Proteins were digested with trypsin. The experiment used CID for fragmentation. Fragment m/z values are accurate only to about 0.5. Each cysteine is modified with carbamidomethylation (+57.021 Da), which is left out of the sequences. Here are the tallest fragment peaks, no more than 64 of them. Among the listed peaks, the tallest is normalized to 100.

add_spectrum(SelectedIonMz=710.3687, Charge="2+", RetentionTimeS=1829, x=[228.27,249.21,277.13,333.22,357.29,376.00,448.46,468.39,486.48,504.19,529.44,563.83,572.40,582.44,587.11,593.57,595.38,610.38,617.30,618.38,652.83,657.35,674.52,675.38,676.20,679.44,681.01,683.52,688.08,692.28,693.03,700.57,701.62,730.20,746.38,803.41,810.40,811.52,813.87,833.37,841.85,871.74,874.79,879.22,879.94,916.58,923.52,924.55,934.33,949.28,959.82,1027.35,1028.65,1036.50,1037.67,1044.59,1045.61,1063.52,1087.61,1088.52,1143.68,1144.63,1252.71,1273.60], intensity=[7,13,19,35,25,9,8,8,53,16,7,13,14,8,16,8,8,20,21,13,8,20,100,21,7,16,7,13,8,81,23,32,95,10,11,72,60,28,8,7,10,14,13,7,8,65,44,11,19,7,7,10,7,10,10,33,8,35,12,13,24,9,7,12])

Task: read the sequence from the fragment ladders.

Neutral precursor mass: 1418.723 Da, from m/z 710.3687 at charge 2+.

y ions in order from the C-terminus, measured from water plus a proton (19.018):
y? 357.29: +338.27 = an unresolved gap
y? 486.48: +129.19 = E
y? 674.52: +188.04 = a mass that would fit G + M, or S + T
y? 803.41: +128.89 = E
y? 916.58: +113.17 = L/I
y? 1044.59: +128.01 = K/Q
y? 1143.68: +99.09 = V
From the end of the y ladder to the whole peptide (MH+): 276.05 = a mass that would fit E + F, or E + M(+15.99), or L/I + Y

The b series is read from the N-terminus and starts from a proton (1.007):
b2 277.13: +276.12 = a mass that would fit E + F, or E + M(+15.99), or L/I + Y
b3 376.00: +98.87 = V
b4 504.19: +128.19 = K/Q
b5 617.30: +113.11 = L/I
b6 746.38: +129.08 = E
b7 833.37: +86.99 = S
b8 934.33: +100.96 = T
b9 1063.52: +129.19 = E
b11 1273.60: +210.08 = a mass that would fit L/I + P
(MH+ - H2O) less the final b ion: 128.12 = K/Q

So far the sequence reads [276.12 Da]V(K/Q)LESTE[210.08 Da](K/Q), with masses in place of the unread parts. Leu and Ile weigh the same, so both are written L.

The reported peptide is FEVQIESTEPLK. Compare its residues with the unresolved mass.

276.12 = FE (calculated 276.111)
210.08 = PL (calculated 210.137)
Total: 1418.729 Da calculated, 1418.723 Da from the precursor.

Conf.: 99%
What each peak is: y6 = 674.52, precursor-H2O(2+) = 701.62, y7 = 803.41, y8 = 916.58, y4 = 486.48, b9 = 1063.52, y9 = 1044.59, y3 = 357.29, y10 = 1143.68, y6 M+1 = 675.38, b5 = 617.30, y6-NH3 = 657.35, b2 = 277.13, b8 = 934.33, b4 = 504.19, y10(2+) = 572.40, a2 = 249.21, b11 = 1273.60, b6 = 746.38, y10 M+1 = 1144.63, b3 = 376.00, y4-H2O = 468.39, b7 = 833.37